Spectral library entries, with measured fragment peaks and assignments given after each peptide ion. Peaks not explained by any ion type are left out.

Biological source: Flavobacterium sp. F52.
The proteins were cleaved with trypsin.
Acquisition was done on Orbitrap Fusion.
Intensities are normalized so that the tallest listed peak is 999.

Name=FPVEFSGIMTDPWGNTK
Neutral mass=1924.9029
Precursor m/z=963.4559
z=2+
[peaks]
(344.2014,169) b3, (445.2423,89) a4, (473.2382,288) b4, (620.3098,180) b5, (702.3548,999) y6
(707.3355,131) b6, (764.3593,180) b7, (817.3947,136) y7, (877.4340,101) b8, (889.9304,197) y16^2+
(918.4318,225) y8, (954.4578,378) prec-18^2+, (1049.4747,300) y9
Assignment confidence: almost certain, 99%

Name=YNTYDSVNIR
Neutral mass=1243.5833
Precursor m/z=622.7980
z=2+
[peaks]
(261.0856,59) b2-17, (278.1151,200) b2, (361.1479,76) b3-18, (379.1619,77) b3, (402.2480,119) y3
(475.2401,40) y8-18^2+, (484.2838,33) y4-17, (501.3087,51) y4, (532.2605,135) y9-18^2+, (541.2592,61) y9^2+
(588.3431,511) y5, (613.7909,118) prec-18^2+, (614.2903,218) prec-17^2+, (686.3460,38) y6-17, (703.3713,999) y6
(866.4344,535) y7, (949.4779,51) y8-18, (967.4828,608) y8, (1081.5275,37) y9
Assignment confidence: almost certain, 99%

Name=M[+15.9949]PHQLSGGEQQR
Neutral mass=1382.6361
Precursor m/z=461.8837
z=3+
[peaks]
(303.1769,85) y2, (347.1549,100) b6-17^2+, (355.6691,205) b6^2+, (414.2098,141) y3-17, (431.2341,629) y3
(446.2121,123) b4-64, (492.2012,158) b4-18, (492.7400,119) y9-18^2+, (510.2172,456) b4, (560.2755,157) y4
(617.2957,527) y5, (618.8040,160) y11^2+, (623.2930,144) b5, (674.3179,999) y6, (692.3124,94) b6-18
(743.3383,116) y7-18, (761.3498,747) y7, (824.3761,131) b8
Assignment confidence: almost certain, 99%

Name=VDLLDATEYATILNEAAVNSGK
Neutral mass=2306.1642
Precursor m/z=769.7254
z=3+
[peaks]
(291.1655,98) y3, (342.2015,101) DLL internal, (401.2025,171) LDAT internal, (441.2681,113) b4, (501.7586,104) y10^2+
(504.2773,119) y5, (556.2919,142) b5, (575.3141,380) y6, (646.3474,436) y7, (710.3640,114) b7-18
(728.3814,127) b7, (758.3792,178) y8-17, (775.3892,242) y8, (839.4304,158) b8-18, (857.4150,190) b8
(858.4205,190) b8 iso1, (872.4153,130) y9-17, (889.4327,999) y9, (1002.5202,599) y10, (1020.4927,122) b9
Assignment confidence: almost certain, 99%

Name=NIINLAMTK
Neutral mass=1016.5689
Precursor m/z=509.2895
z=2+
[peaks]
(228.1360,63) b2, (248.1604,40) y2, (341.2198,41) b3, (379.2013,117) y3, (412.2552,48) INLA internal
(450.2396,125) y4, (563.3221,125) y5, (677.3622,420) y6, (772.4328,61) y7-18, (773.4180,36) y7-17
(790.4454,999) y7, (854.4456,74) b8-17
Assignment confidence: almost certain, 99%

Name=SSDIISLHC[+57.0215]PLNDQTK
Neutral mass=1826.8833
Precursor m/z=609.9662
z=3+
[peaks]
(272.0887,75) b3-18, (290.0998,136) b3, (375.1844,51) a4, (403.1819,152) b4, (488.2294,43) y8^2+
(488.2701,46) a5, (516.2710,67) b5, (556.7667,53) y9^2+, (603.9645,137) prec-18^3+, (605.2878,130) y5
(613.3002,81) y10^2+, (613.8041,113) y10^2+ iso1, (656.8145,460) y11^2+, (713.3575,848) y12^2+, (713.8610,999) y12^2+ iso1
(769.9025,150) y13^2+, (770.4028,260) y13^2+ iso1, (815.4219,224) y7, (818.8965,54) y14-17^2+, (827.4155,711) y14^2+
(861.9227,56) y15-18^2+, (870.9272,103) y15^2+
Assignment confidence: almost certain, 99%